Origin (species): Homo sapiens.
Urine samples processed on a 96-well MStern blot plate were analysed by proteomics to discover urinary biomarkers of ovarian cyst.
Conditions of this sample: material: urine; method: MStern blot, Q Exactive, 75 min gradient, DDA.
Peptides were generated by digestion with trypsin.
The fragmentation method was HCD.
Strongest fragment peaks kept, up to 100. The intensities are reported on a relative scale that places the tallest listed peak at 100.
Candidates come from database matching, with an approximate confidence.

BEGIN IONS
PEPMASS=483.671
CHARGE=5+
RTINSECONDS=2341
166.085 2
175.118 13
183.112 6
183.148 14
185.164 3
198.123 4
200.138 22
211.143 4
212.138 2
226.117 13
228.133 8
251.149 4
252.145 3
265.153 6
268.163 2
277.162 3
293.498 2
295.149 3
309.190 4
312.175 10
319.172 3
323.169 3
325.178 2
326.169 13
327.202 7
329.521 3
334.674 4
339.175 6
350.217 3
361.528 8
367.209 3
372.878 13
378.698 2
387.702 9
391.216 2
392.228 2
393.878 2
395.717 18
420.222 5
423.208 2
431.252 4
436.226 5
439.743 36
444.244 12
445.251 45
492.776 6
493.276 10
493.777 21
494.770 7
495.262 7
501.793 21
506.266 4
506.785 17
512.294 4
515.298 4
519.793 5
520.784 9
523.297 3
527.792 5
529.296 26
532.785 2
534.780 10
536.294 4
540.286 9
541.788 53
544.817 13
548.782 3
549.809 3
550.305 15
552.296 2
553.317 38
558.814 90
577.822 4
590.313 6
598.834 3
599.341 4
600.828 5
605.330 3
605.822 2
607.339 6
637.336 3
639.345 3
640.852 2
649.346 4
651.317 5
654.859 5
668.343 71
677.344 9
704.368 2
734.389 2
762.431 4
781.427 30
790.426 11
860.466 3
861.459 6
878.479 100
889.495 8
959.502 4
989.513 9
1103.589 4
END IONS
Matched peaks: y1 +R 175.118, y2 +H 312.175, y4 +LQ 553.317, y4(2+) 277.162, y5 +D 668.343, y5(2+) 334.674, y6 +L 781.427, y6(2+) 391.216, y7 +P 878.479, y7(2+) 439.743, y7(3+) 293.498, y9 +PQ 1103.589, y9(2+) 552.296, y10(2+) +P 600.828, y11(2+) +P 649.346, b2 +NL 228.133, b3 +V 327.202, b10(2+) 523.297, b11(2+) +A 558.814, b11(3+) 372.878, b12(2+) +P 607.339, y2-NH3 295.149, y3-NH3 423.208, y4-NH3 536.294, y5-NH3 651.317, y7-H2O 860.466, y7-NH3 861.459, y8-NH3 989.513, y8-H2O(2+) 494.770, y8-NH3(2+) 495.262, y13-H2O(2+) 704.368, b3-H2O 309.190, b11-H2O(2+) 549.809, b11-NH3(2+) 550.305, a2 200.138, internal-PL-CO 183.148, internal-PQ-CO 198.123, internal-PL 211.143, internal-PQ 226.117, internal-LH 251.149, internal-PPQ 323.169, internal-PLD 326.169, internal-VLH 350.217, internal-PPPQ 420.222
Interpretation: NLVLHSARPGAPPPQPLDLQHR as its M+1 isotope
Match confidence: 90%
Chemical formula: C107H173N35O29
Calculated monoisotopic mass: 2412.3138 Da
Intensity explained: 58%
Bonds covered: 12 of 21
Source protein: Basement membrane-specific heparan sulfate proteoglycan core protein (HSPG2, P98160)
Position in protein: 4358-4379
Organism: Homo sapiens